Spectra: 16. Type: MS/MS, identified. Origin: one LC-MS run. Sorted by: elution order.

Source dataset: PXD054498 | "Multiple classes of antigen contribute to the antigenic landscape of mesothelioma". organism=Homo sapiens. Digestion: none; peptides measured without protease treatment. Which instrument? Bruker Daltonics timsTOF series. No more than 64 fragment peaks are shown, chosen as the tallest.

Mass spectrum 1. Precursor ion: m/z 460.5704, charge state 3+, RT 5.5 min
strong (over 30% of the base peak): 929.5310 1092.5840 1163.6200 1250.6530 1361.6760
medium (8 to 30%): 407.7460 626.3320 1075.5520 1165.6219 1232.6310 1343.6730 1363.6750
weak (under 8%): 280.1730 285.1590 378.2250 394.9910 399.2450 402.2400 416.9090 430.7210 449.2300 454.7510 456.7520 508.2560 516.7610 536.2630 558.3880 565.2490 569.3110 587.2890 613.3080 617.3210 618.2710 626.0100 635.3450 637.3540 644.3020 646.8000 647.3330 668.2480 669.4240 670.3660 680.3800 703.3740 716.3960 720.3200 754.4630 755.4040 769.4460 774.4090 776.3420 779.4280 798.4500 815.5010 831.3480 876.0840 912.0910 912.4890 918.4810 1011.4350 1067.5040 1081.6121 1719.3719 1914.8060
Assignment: ESAYDQKNIRR, probability 98%
Backbone bonds with an ion: 3 of 10
Precursor neutral mass: 1378.689 Da
Order not shown by the fragments: Y4-R11
Assigned peaks:
456.75 y7-NH3++
617.32 y10-NH3++
912.49 y7-NH3
1075.55 y8-NH3
1092.58 y8
1163.62 y9
1232.63 y10-H2O
1250.65 y10

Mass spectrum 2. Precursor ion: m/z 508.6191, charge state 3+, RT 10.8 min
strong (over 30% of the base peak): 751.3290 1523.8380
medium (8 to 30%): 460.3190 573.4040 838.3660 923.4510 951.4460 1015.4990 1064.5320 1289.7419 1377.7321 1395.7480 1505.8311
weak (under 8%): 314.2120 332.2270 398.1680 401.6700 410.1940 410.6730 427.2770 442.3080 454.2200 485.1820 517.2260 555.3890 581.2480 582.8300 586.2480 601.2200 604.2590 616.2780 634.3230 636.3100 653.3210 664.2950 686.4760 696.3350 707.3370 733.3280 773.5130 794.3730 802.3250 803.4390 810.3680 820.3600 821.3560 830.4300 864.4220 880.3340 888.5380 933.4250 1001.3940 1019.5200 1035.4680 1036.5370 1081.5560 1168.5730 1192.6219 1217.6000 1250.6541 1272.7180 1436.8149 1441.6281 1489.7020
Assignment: SFTRGSDSLIKGKK, probability 99%
Backbone bonds with an ion: 9 of 13
Precursor neutral mass: 1522.835 Da
Order not shown by the fragments: T3-S6, G12-K13
Assigned peaks:
314.21 y3-H2O
332.23 y3
410.67 b8-H2O++
442.31 y4-H2O
460.32 y4
573.40 y5
636.31 b6
686.48 y6
733.33 b7-H2O
751.33 b7
773.51 y7
810.37 a8
820.36 b8-H2O
838.37 b8
888.54 y8
923.45 a9
933.43 b9-H2O
951.45 b9
1036.54 a10
1064.53 b10
1192.62 b11
1272.72 y12-NH3
1289.74 y12
1377.73 b13
1436.81 y13
1523.84 parent

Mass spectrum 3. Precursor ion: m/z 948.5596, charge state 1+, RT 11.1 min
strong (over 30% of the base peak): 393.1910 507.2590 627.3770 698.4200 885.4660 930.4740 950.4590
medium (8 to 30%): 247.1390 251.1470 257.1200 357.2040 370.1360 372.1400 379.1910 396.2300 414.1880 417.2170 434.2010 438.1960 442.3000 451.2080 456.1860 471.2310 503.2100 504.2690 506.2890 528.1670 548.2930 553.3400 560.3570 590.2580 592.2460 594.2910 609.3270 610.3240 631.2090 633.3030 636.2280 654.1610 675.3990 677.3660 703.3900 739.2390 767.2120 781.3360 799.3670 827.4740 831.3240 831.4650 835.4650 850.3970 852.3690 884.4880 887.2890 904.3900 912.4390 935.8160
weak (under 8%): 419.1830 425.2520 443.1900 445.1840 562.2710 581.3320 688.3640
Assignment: IHAGQPVKV, probability 99%
Backbone bonds with an ion: 7 of 8
Precursor neutral mass: 947.552 Da
Order not shown by the fragments: P6-V7
Assigned peaks:
251.15 b2
257.12 int AGQ
379.19 b4
442.30 y4
507.26 b5
553.34 y5-NH3
627.38 y6
698.42 y7
703.39 b7
831.47 b8
835.47 y8

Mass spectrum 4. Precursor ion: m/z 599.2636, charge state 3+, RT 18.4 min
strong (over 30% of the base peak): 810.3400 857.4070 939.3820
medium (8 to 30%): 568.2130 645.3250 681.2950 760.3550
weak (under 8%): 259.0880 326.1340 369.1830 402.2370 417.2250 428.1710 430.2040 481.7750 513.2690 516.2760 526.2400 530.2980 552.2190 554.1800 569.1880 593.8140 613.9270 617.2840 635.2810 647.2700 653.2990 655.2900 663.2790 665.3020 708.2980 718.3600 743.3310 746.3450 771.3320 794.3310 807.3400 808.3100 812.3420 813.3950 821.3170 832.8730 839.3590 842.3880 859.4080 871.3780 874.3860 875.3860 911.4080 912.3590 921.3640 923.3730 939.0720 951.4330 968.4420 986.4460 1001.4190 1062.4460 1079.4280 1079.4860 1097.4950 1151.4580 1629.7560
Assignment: M[Oxidation]HPDALEEPDDQNRI, probability 95%
Backbone bonds with an ion: 8 of 14
Precursor neutral mass: 1794.769 Da
Order not shown by the fragments: M1-A5, N13-I15
Assigned peaks:
259.09 int EE
402.24 y3
513.27 y4-NH3
526.24 int PDALE
530.30 y4
568.21 b5
645.33 y5
653.30 a6
655.29 int PDALEE
663.28 b6-H2O
681.30 b6
743.33 y6-NH3
746.35 b7-CH4SO
760.36 y6
810.34 b7
857.41 y7
875.39 b8-CH4SO
921.36 b8-H2O
939.38 b8
968.44 y8-H2O
986.45 y8
1151.46 b10

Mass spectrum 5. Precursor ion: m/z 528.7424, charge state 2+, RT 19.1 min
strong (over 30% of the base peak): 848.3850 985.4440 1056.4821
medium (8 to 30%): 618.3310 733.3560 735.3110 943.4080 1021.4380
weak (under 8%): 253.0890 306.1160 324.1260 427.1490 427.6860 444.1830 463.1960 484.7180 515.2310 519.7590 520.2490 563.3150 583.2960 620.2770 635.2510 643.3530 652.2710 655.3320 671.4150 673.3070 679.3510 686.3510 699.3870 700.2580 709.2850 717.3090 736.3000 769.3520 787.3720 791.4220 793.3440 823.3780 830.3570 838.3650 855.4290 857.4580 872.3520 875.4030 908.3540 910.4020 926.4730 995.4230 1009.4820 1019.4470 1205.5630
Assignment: AHDDGRWSL, probability 99%
Backbone bonds with an ion: 7 of 8
Precursor neutral mass: 1055.470 Da
Order not shown by the fragments: G5-R6
Assigned peaks:
253.09 int HD
306.12 b3-H2O
324.13 b3
444.18 int DDGR
463.20 b8++
484.72 y8-NH3++
515.23 int DGRW
618.33 y5
635.25 b6-NH3
652.27 b6
733.36 y6
838.37 b7
848.39 y7
908.35 b8-NH3
985.44 y8
1056.48 parent

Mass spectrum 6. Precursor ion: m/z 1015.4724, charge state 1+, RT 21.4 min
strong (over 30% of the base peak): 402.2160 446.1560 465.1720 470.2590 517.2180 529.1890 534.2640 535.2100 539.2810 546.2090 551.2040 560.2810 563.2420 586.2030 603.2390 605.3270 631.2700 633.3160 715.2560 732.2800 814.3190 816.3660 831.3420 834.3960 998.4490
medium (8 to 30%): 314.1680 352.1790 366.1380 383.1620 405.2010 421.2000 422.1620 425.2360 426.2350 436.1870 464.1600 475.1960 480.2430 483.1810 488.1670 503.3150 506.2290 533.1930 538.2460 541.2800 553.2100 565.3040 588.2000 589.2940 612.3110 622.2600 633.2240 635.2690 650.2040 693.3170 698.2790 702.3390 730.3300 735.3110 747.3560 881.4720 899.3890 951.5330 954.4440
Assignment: AIVEGYNSY, probability 95%
Backbone bonds with an ion: 7 of 8
Precursor neutral mass: 1014.465 Da
Order not shown by the fragments: A1-I2
Assigned peaks:
383.16 y3
422.16 int GYNS
470.26 b5
529.19 y4-NH3
546.21 y4
586.20 y5-NH3
603.24 y5
605.33 a6
633.32 b6
715.26 y6-NH3
730.33 b7-NH3
732.28 y6
747.36 b7
814.32 y7-NH3
816.37 b8-H2O
831.34 y7
834.40 b8
998.45 parent-NH3

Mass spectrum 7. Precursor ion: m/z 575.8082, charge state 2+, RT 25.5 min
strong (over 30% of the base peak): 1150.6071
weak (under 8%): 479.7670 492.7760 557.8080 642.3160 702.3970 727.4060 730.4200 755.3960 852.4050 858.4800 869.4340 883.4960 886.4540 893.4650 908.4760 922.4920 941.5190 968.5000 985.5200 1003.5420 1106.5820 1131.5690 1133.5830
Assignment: TRMRINNVF, probability 90%
Backbone bonds with an ion: 3 of 8
Precursor neutral mass: 1149.602 Da
Order not shown by the fragments: T1-R2, M3-N7
Assigned peaks:
755.40 b6-NH3
858.48 a7
869.43 b7-NH3
886.45 b7
893.47 y7
968.50 b8-NH3
985.52 b8
1150.61 parent

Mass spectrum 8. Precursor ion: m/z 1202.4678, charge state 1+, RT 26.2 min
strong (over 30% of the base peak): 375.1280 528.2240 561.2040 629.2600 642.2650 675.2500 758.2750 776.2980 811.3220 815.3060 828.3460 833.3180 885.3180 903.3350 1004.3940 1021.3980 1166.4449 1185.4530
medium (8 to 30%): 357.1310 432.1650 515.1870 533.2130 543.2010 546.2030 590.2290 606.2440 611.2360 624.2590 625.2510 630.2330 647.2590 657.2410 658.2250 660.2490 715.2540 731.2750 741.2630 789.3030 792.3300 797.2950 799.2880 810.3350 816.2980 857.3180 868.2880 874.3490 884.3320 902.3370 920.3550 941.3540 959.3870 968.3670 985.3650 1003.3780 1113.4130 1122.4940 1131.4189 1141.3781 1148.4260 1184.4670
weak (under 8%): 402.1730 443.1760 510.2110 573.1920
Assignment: ENMWNTGSTY, probability 99%
Backbone bonds with an ion: 8 of 9
Precursor neutral mass: 1201.461 Da
Order not shown by the fragments: E1-N2
Assigned peaks:
375.13 b3
402.17 int WNT
432.17 int NMW
510.21 y5-H2O
528.22 y5
533.21 a4
546.20 int NMWN
561.20 b4
624.26 y6-H2O
642.27 y6
647.26 a5
657.24 b5-H2O
658.23 b5-NH3
675.25 b5
776.30 b6
810.34 y7-H2O
811.32 y7-NH3
815.31 b7-H2O
816.30 b7-NH3
828.35 y7
833.32 b7
902.34 b8-H2O
903.34 b8-NH3
920.36 b8
959.39 y8
1003.38 b9-H2O
1021.40 b9
1184.47 parent-H2O
1185.45 parent-NH3

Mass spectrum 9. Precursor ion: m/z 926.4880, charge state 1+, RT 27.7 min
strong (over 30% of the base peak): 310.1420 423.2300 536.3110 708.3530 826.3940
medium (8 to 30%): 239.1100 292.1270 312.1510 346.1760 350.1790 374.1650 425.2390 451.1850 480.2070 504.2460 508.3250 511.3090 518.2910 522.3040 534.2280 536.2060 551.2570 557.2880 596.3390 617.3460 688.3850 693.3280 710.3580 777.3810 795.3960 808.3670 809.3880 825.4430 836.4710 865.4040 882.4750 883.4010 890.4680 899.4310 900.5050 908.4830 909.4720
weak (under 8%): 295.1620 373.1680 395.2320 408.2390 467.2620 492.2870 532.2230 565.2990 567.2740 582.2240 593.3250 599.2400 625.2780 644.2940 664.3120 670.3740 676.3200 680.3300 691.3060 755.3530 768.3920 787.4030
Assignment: THALLGDSL, probability 99%
Backbone bonds with an ion: 8 of 8
Precursor neutral mass: 925.481 Da
Order not shown by the fragments: none
Assigned peaks:
239.11 b2
310.14 b3
373.17 y4-H2O
395.23 a4
423.23 b4
504.25 y5
508.33 a5
518.29 b5-H2O
536.31 b5
593.33 b6
617.35 y6
670.37 y7-H2O
688.39 y7
708.35 b7
777.38 b8-H2O
795.40 b8
825.44 y8
908.48 parent-H2O
909.47 parent-NH3

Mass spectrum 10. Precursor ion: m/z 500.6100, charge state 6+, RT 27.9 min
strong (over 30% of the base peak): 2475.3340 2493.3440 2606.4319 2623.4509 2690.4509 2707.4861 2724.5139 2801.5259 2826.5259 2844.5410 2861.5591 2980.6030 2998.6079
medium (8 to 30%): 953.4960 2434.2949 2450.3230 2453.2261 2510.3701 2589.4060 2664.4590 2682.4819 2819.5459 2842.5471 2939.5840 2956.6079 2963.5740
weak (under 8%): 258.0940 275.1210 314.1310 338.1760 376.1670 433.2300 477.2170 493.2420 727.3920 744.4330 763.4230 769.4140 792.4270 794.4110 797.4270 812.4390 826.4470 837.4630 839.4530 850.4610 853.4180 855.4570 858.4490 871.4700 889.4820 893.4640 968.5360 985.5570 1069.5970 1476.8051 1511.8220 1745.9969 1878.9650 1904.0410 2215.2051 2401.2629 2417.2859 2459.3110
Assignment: HHTIGGSRRAAWRRRNTLQLHRYR, probability 90%
Backbone bonds with an ion: 7 of 23
Precursor neutral mass: 2997.616 Da
Order not shown by the fragments: G5-T17, L18-Q19, L20-R22, Y23-R24
Assigned peaks:
275.12 b2
338.18 y2
376.17 b3
493.24 b9-NH3++
727.39 y5-NH3
744.43 y5
826.45 y12-NH3++
837.46 y20+++
855.46 y6-NH3
968.54 y7-NH3
985.56 y7
1069.60 y8-NH3
2493.34 y20-NH3
2510.37 y20
2606.43 y21-NH3
2623.45 y21
2707.49 y22-NH3
2724.51 y22
2844.54 y23-NH3
2861.56 y23
2998.61 parent

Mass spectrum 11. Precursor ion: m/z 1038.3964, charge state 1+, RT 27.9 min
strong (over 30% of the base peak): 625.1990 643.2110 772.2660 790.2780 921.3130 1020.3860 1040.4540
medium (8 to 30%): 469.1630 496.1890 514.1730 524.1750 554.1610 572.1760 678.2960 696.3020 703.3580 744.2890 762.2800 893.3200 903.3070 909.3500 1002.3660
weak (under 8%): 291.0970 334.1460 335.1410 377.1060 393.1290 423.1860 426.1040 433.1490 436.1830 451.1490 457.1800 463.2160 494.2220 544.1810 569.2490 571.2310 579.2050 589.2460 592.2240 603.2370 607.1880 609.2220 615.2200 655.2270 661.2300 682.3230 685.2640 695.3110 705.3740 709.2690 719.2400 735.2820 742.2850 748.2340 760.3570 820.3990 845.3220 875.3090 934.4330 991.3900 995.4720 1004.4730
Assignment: EHSDCAFMV, probability 99%
Backbone bonds with an ion: 7 of 8
Precursor neutral mass: 1037.389 Da
Order not shown by the fragments: H2-S3
Assigned peaks:
377.11 int SDCA
451.15 b4-H2O
469.16 b4
544.18 a5
554.16 b5-H2O
572.18 b5
615.22 a6
625.20 b6-H2O
643.21 b6
685.26 y6
762.28 a7
772.27 b7-H2O
790.28 b7
893.32 a8
903.31 b8-H2O
909.35 y8
921.31 b8
1020.39 parent-H2O

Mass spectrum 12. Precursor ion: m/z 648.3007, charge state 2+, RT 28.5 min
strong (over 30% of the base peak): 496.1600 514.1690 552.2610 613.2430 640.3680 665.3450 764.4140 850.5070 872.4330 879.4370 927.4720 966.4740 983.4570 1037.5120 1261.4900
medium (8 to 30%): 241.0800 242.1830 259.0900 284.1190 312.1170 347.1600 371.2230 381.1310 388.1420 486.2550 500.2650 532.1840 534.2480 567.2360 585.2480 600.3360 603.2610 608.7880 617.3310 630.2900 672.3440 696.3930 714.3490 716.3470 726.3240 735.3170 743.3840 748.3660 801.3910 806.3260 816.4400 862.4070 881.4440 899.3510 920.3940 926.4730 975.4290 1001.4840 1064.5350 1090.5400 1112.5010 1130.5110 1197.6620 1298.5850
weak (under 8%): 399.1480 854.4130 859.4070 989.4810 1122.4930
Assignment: EEASDVIKEEF, probability 99%
Backbone bonds with an ion: 8 of 10
Precursor neutral mass: 1294.587 Da
Order not shown by the fragments: none
Assigned peaks:
241.08 b2-H2O
242.18 int IK
259.09 b2
312.12 b3-H2O
371.22 int IKE
399.15 b4-H2O
500.27 int IKEE
514.17 b5-H2O
532.18 b5
534.25 y4-H2O
552.26 y4
613.24 b6-H2O
665.35 y5
726.32 b7-H2O
764.41 y6
854.41 b8-H2O
862.41 y7-NH3
872.43 b8
879.44 y7
966.47 y8
983.46 b9-H2O
1037.51 y9
1112.50 b10-H2O
1130.51 b10

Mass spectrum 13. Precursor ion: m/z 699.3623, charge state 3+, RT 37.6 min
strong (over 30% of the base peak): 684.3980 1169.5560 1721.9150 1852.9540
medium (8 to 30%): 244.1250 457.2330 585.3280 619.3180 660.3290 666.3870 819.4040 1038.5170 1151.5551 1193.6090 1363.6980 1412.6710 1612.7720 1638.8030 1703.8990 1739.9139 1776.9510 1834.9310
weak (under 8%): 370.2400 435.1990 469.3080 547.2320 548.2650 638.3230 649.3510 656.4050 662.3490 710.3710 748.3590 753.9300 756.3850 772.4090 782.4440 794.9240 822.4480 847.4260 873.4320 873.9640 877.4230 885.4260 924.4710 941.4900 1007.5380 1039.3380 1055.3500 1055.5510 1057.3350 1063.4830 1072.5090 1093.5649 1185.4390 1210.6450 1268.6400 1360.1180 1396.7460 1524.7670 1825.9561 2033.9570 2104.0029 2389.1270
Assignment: SQLQKVPPEWKALTDMPQ, probability 90%
Backbone bonds with an ion: 7 of 17
Precursor neutral mass: 2095.065 Da
Order not shown by the fragments: S1-Q4, P7-E9, K11-D15, P17-Q18
Assigned peaks:
244.13 y2
370.24 int LQK
457.23 b4
469.31 int LQKV
585.33 b5
638.32 int PPEWK
656.41 a6
666.39 b6-H2O
684.40 b6
756.39 y13++
794.92 b14-H2O++
885.43 y8-H2O
1007.54 b9
1072.51 y9-NH3
1193.61 b10
1412.67 y12
1703.90 b15-H2O
1721.92 b15
1834.93 b16-H2O
1852.95 b16

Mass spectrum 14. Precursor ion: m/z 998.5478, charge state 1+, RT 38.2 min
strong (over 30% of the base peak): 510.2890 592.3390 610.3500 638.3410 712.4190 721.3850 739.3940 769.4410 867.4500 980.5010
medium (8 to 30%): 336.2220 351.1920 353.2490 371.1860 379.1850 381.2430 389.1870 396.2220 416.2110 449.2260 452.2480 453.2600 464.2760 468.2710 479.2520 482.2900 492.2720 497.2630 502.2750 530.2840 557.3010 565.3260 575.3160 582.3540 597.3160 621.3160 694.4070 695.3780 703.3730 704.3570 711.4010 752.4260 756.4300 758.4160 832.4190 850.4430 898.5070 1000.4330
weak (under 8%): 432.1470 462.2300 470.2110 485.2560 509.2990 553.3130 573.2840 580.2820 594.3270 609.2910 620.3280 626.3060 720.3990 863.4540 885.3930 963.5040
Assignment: TQGPILEQL, probability 99%
Backbone bonds with an ion: 6 of 8
Precursor neutral mass: 997.541 Da
Order not shown by the fragments: T1-Q2, P4-I5
Assigned peaks:
371.19 y3-H2O
381.24 int GPIL
396.22 int QGPI
453.26 int PILE
479.25 b5-H2O
485.26 y4-NH3
497.26 b5
582.35 a6
592.34 b6-H2O
610.35 b6
694.41 y6-H2O
711.40 a7
712.42 y6
721.39 b7-H2O
739.39 b7
769.44 y7
867.45 b8

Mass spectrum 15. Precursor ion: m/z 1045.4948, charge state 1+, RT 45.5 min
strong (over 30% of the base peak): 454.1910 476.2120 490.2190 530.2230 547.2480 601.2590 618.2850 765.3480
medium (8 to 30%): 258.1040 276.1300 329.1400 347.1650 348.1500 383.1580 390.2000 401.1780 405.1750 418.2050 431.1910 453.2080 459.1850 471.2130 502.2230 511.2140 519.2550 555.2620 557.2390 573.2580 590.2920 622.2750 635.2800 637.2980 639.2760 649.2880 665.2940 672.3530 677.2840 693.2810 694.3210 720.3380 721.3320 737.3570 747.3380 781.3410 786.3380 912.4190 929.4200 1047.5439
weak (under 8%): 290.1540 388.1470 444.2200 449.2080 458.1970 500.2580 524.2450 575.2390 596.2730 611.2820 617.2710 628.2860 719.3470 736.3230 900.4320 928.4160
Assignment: AAFQEAFYV, probability 99%
Backbone bonds with an ion: 6 of 8
Precursor neutral mass: 1044.488 Da
Order not shown by the fragments: A1-F3
Assigned peaks:
290.15 b3
329.14 int QEA
347.17 int AFQ
348.15 int EAF
401.18 b4-NH3
405.18 int FQE
418.21 b4
476.21 int AFQE
511.21 int EAFY
519.26 a5
530.22 b5-NH3
547.25 b5
590.29 a6
601.26 b6-NH3
618.29 b6
628.29 y5
737.36 a7
747.34 b7-H2O
765.35 b7
900.43 a8
928.42 b8

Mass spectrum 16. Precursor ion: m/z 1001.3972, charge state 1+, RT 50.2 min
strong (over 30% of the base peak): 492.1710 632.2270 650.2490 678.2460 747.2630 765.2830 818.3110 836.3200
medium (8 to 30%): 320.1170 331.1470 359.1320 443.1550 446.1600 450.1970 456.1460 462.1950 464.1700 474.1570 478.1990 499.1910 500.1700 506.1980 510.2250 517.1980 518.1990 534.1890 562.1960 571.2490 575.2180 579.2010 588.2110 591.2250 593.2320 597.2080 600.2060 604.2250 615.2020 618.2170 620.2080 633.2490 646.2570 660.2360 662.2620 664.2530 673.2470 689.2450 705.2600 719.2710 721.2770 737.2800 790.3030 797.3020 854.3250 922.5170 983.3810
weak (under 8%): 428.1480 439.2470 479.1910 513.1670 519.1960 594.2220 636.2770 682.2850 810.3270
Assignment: GDFGDWSAF, probability 99%
Backbone bonds with an ion: 5 of 8
Precursor neutral mass: 1000.390 Da
Order not shown by the fragments: G1-F3, G4-D5
Assigned peaks:
320.12 b3
359.13 b4-H2O
446.16 int GDWS
464.17 a5
474.16 b5-H2O
492.17 b5
506.20 int FGDW
510.23 y4
650.25 a6
660.24 b6-H2O
664.25 y6-H2O
678.25 b6
682.29 y6
737.28 a7
747.26 b7-H2O
765.28 b7
818.31 b8-H2O
836.32 b8
983.38 parent-H2O